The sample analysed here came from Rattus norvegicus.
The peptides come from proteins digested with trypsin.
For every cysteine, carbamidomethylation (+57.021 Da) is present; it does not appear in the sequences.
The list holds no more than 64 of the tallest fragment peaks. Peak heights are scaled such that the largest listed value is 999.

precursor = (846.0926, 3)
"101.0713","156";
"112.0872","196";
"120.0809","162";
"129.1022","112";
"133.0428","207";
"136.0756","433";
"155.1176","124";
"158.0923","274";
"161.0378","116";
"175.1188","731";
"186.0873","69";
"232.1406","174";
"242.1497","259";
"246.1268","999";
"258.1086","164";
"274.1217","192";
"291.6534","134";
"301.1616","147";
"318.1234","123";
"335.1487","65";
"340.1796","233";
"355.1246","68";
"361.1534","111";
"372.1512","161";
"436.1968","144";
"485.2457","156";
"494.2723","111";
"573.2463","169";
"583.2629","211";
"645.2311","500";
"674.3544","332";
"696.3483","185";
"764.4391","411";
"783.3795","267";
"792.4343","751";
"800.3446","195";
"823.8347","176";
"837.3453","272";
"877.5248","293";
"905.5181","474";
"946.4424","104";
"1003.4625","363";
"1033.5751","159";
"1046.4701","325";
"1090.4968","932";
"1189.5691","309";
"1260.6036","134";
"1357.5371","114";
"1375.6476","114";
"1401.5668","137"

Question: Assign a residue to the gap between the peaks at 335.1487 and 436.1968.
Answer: The peaks are 101.0481 apart, matching threonine (T) with residue mass 101.0477.

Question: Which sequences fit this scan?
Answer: SGRPSPPIIQENAVSGYSLFTCR
Reliability: very strong

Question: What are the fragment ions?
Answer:
  101.0713 imm Q
  112.0872 imm R-NH3
  120.0809 imm F
  133.0428 imm C(cam)
  136.0756 imm Y
  158.0923 y1-NH3
  175.1188 y1
  186.0873 int(NA)
  242.1497 int(IQ)
  258.1086 int(QE)
  291.6534 b6++
  301.1616 b3
  318.1234 y2-NH3
  335.1487 y2
  340.1796 b7++
  372.1512 int(QEN)
  436.1968 y3
  485.2457 b5
  583.2629 y4
  674.3544 b13++
  696.3483 y5
  764.4391 a8
  783.3795 y6
  792.4343 b8
  877.5248 a9
  905.5181 b9
  946.4424 y7
  1003.4625 y8
  1033.5751 b10
  1090.4968 y9
  1189.5691 y10
  1260.6036 y11

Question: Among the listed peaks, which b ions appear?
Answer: b3, b5, b6, b7, b8, b9, b10 and b13.

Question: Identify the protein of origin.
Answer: Plasma kallikrein (Klkb1, P14272), residues 263 to 285.